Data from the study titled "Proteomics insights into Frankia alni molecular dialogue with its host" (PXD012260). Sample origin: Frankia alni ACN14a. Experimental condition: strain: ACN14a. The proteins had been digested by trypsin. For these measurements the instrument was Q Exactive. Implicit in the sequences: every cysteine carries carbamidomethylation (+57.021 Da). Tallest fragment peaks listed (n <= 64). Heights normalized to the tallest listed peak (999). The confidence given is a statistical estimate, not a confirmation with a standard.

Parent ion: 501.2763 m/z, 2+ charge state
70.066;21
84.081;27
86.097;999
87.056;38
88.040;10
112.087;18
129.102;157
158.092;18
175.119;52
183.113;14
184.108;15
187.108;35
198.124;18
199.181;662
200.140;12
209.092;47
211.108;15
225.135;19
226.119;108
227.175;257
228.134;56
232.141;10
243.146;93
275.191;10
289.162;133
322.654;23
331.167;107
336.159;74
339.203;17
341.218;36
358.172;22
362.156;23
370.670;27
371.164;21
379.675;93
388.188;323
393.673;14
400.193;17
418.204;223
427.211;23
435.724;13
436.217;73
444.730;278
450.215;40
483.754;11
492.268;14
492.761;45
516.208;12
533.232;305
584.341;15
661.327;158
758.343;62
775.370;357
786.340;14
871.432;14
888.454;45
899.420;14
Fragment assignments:
* 175.119 = y1
* 232.141 = y2
* 289.162 = y3
* 418.204 = y4
* 533.232 = y5
* 661.327 = y6
* 331.167 = y6++
* 775.370 = y7
* 388.188 = y7++
* 888.454 = y8
* 444.730 = y8++
* 227.175 = b2
* 341.218 = b3
* 584.341 = b5
* 158.092 = y1-NH3
* 400.193 = y4-H2O
* 516.208 = y5-NH3
* 322.654 = y6-NH3++
* 758.343 = y7-NH3
* 379.675 = y7-NH3++
* 871.432 = y8-NH3
* 435.724 = y8-H2O++
* 436.217 = y8-NH3++
* 199.181 = a2
* 492.268 = precursor-H2O++
* 492.761 = precursor-NH3++
* 200.140 = internal LN-CO
* 228.134 = internal LN
* 243.146 = internal NK
* 358.172 = internal NKD
* 84.081 = imm. K-NH3
* 86.097 = imm. L/I
* 87.056 = imm. N
* 88.040 = imm. D
* 112.087 = imm. R-NH3
Peptide call: ILNKDEGGR
How sure: highly likely
PTMs: none
Formula: C41H72N14O15
Error: +7.9 ppm
Intensity explained: 86%
Cleavages seen: 8 of 8
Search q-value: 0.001
Species: Frankia alni
Precursor neutral mass: 1000.538 Da